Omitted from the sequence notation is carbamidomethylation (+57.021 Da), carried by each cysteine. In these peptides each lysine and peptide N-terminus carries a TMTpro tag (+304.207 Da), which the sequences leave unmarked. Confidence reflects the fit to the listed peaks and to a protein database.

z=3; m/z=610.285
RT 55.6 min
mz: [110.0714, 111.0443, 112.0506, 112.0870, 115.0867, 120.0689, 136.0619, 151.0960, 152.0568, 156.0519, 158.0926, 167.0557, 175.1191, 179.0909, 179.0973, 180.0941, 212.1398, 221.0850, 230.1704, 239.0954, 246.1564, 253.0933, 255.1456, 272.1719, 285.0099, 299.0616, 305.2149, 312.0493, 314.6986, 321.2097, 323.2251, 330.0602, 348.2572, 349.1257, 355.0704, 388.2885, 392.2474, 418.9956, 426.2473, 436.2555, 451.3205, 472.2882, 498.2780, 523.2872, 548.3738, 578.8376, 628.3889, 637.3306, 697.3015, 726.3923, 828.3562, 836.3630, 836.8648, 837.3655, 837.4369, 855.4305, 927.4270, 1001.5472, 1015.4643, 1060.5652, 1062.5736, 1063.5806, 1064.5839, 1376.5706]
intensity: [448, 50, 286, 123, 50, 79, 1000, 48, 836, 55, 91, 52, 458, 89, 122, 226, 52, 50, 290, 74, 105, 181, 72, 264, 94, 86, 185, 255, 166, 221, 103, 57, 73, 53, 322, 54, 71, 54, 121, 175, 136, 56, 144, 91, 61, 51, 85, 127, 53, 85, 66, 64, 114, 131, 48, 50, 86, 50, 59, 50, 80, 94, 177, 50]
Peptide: MSNCCEDISRPR (0.99)
Modified residues: only the fixed ones; Elemental formula: C65[13C]7H122N22[15N]2O25S3; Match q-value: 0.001; Source protein: Palmitoyltransferase ZDHHC21 (ZDHHC21, Q8IVQ6); Position in protein: 215-226; Protein's organism: Homo sapiens; Precursor neutral mass: 1827.833 Da; Order not shown by the fragments: C4-D7, I8-R10
Peak labels: 112.0870 imm. R-NH3; 158.0926 y1-NH3; 175.1191 y1; 255.1456 y2-NH3; 272.1719 y2; 305.2149 whole tag; 314.6986 y5++; 436.2555 b1; 498.2780 y4-NH3; 523.2872 b2; 628.3889 y5; 637.3306 b3; 697.3015 y11++; 726.3923 y6-NH3; 855.4305 y7-NH3; 1015.4643 y8-NH3; 1376.5706 y11-NH3

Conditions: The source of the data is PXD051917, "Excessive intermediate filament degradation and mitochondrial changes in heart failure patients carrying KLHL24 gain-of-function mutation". The sample analysed here came from Homo sapiens. Digestion protease: trypsin. MS instrument: Orbitrap Exploris 480 | fragmentation: HCD.